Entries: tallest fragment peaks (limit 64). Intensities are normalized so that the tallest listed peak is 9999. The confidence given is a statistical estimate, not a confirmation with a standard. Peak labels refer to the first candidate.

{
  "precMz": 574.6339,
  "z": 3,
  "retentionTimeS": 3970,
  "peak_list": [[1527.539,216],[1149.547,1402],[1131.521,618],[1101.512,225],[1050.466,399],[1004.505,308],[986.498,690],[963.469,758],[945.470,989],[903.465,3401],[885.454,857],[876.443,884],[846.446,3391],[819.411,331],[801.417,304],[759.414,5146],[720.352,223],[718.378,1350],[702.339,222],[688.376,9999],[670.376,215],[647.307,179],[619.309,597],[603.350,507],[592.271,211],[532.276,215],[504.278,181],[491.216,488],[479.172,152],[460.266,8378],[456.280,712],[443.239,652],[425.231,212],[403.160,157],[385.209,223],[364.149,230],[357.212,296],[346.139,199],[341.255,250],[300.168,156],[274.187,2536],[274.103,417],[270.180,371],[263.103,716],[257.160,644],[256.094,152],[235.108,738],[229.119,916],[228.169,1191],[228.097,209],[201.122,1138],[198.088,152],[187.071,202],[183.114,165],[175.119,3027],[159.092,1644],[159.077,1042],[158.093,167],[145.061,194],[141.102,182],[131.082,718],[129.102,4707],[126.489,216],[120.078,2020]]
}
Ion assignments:
ion	m/z
int(TG-CO)	131.08
int(GS)	145.06
y1-NH3	158.09
int(TG)	159.08
imm W	159.09
y1	175.12
int(AD)	187.07
int(LD-CO)	201.12
b2	228.17
int(LD)	229.12
int(DF-CO)	235.11
int(DTG-H2O)	256.09
y2-NH3	257.16
int(DF)	263.10
int(DTG)	274.10
y2	274.19
int(LW)	300.17
b3	341.26
int(FDT-H2O)	346.14
int(KLD)	357.21
int(FDT)	364.15
y3-NH3	443.24
b4	456.28
y3	460.27
int(LDFD)	491.22
int(KLDF)	504.28
b5	603.35
y5	688.38
b6	718.38
y6	759.41
b7-H2O	801.42
y7	846.45
b8	876.44
y8-H2O	885.45
y8	903.47
b9-H2O	945.47
b9	963.47
y9-H2O	986.50
y9	1004.51
b11-H2O	1131.52
b11	1149.55
Interpretation: VKLDFDTGSADLWVR
Probability correct: 0.85
Not ruled out: KVLDFDTGSADLWVR (prob. 0.10)
Calculated monoisotopic mass: 1720.8784 Da | Explained intensity: 83% | Bonds covered: 13 of 14 | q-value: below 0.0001 | Protein's organism: Sordaria macrospora | Observed mass: 1720.880 Da | Order not fixed by the main ion series: V1-K2

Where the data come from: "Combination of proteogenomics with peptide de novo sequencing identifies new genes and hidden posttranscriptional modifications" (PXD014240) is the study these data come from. The sample was taken from Sordaria macrospora. Recorded for this sample: strain: R19027 (wild type); genotype: wild type; genome: PRJNA391581; material: mycelium; time: 7 days; medium: BMM liquid medium; method: trypsin digestion, pH 8. Protease used: trypsin.